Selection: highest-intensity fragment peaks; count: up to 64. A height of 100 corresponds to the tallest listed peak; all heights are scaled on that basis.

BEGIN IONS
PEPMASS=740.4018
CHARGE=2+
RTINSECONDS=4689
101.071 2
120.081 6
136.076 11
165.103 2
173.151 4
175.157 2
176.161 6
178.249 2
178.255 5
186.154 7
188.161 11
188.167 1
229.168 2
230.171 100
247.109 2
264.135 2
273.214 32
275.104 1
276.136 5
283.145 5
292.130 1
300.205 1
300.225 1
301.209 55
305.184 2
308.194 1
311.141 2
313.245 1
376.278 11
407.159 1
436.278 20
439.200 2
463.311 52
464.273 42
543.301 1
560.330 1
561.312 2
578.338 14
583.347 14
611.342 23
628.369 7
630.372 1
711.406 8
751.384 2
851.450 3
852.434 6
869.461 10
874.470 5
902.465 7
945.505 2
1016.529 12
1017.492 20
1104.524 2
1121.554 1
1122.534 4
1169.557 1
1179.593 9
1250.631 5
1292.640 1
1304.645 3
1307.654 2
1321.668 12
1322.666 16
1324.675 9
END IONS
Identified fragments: 376.278 -> y1 +K[TMT6plex]; 463.311 -> y2 +S; 578.338 -> y3 +D; 869.461 -> y5 +QY; 1016.529 -> y6 +F; 1179.593 -> y7 +Y; 301.209 -> b1 +[TMT6plex]-A; 464.273 -> b2 +Y; 611.342 -> b3 +F; 902.465 -> b5 +QY; 1017.492 -> b6 +D; 1104.524 -> b7 +S; 560.330 -> y3-H2O; 561.312 -> y3-NH3; 851.450 -> y5-H2O; 852.434 -> y5-NH3; 273.214 -> a1; 436.278 -> a2; 583.347 -> a3; 874.470 -> a5; 264.135 -> internal-QY-CO; 276.136 -> internal-FQ; 283.145 -> internal-YF-CO; 292.130 -> internal-QY; 311.141 -> internal-YF; 407.159 -> internal-QYD; 439.200 -> internal-YFQ; 101.071 -> immonium Q; 120.081 -> immonium F; 136.076 -> immonium Y; 230.171 -> tag ion
Sequences that fit: {"[TMT6plex]-AYFQYDSK[TMT6plex]": "99%"}
Elemental formula: C64[13C]8H104N12[15N]2O19
Theoretical neutral mass: 1478.7811 Da
Precursor mass error: +5.3 ppm
Intensity explained: 79%
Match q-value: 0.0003
From protein: Pyruvate:ferredoxin oxidoreductase (Dhaf_0054, B8FY18)
Protein's organism: Desulfitobacterium hafniense
Precursor neutral mass: 1478.789 Da
Peptide ends: one end was not made by the enzyme
Order taken from the database: Q4-Y5

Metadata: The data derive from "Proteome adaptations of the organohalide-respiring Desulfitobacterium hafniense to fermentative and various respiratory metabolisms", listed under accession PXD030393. Source organism: Desulfitobacterium hafniense DCB-2. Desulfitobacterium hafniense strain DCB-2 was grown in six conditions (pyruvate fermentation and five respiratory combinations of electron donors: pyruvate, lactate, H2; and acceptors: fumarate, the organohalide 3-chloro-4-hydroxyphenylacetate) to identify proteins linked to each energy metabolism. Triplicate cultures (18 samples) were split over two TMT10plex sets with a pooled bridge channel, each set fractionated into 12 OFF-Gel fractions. Sample details: strain: DCB-2; material: cells; extract: OFF-Gel peptide fraction; fraction: 07. Digestion: trypsin. Instrument: Orbitrap Fusion Lumos (fragmentation by HCD).